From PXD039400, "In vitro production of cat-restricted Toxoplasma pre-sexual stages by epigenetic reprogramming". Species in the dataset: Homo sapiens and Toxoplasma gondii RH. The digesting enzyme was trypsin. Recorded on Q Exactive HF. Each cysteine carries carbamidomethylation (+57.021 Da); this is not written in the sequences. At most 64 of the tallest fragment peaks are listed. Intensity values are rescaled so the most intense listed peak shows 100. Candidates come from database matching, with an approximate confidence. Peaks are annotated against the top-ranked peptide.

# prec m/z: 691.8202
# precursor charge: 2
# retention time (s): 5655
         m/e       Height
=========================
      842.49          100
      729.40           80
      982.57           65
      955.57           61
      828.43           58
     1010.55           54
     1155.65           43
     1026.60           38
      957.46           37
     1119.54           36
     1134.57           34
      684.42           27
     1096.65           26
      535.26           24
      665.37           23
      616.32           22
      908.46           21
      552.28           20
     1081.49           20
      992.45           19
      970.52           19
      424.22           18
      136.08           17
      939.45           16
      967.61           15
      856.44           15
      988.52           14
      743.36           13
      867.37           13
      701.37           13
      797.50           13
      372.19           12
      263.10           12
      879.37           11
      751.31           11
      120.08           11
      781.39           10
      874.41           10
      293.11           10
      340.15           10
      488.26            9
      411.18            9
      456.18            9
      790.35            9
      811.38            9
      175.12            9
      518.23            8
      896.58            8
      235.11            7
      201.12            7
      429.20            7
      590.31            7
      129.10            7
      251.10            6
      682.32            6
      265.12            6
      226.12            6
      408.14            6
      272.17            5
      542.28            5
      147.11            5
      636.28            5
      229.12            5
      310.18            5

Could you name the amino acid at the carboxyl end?
Lysine (K)

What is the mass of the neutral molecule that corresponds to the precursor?
1381.626 Da, where the mass equals 2 times (m/z − 1.00728).

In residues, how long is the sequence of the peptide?
10 residues in total.

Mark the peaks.
Imm-F 120.08, y1-H2O 129.10, Imm-Y 136.08, y1 147.11, a2 235.11, b2 263.10, y2 310.18, internal DYE 408.14, y3 424.22, internal YEY 456.18, y4-NH3 535.26, y4 552.28, y5 665.37, y6 828.43, y7-H2O 939.45, y7 957.46

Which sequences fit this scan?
{"FDYEYIQNYK": "99%"}
Probable second peptide in the scan: EFLLQDSDMQR (2+, m/z 691.32): y1 175.12, y5 636.28, y6 751.31, y7 879.37, y8 992.45